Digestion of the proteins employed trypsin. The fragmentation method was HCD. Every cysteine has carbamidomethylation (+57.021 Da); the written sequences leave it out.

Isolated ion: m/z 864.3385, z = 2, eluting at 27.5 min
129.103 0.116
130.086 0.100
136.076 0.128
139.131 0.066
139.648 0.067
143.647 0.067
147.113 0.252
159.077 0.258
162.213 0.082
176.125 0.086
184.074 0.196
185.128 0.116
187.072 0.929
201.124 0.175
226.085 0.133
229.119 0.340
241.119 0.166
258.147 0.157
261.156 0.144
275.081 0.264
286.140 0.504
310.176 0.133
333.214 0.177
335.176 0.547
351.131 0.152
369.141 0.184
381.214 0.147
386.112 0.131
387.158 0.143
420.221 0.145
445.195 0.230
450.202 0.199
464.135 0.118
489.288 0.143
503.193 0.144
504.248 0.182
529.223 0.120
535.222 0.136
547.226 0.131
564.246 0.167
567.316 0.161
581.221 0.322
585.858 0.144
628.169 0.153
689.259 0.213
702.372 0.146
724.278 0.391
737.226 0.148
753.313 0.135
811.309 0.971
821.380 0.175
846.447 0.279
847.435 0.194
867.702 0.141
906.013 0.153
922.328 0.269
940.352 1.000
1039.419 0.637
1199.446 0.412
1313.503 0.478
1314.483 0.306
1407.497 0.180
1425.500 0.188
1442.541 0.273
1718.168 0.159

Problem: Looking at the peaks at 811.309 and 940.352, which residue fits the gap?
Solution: Spacing 129.043 -> glutamate (E), residue mass 129.043.

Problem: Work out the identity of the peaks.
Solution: y1 (147.113) | y3 (335.176) | y4 (450.202) | y5 (564.246) | y6 (724.278) | y7 (811.309) | y8 (940.352) | y9 (1039.419) | y10 (1199.446) | y11 (1313.503) | y12 (1442.541) | b2 (187.072) | b3 (286.140) | b5 (529.223) | b6 (689.259) | y1-H2O (129.103) | y1-NH3 (130.086) | y5-NH3 (547.226) | y12-NH3 (1425.500) | a2 (159.077) | a3 (258.147) | internal VE-CO (201.124) | internal VE (229.119) | internal NC (275.081) | internal VENC (503.193)

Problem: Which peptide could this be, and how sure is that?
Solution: {"DAVENCVESCNDGMK": "99%"}

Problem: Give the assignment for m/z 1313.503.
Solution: The annotation at m/z 1313.503 is y11, which stands for the last 11 residues (NCVESCNDGMK), charge 1+.

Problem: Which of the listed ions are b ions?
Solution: b2, b3, b5 and b6.

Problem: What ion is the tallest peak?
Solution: Identity of m/z 940.352: y8 - the last 8 residues (ESCNDGMK), charge 1+.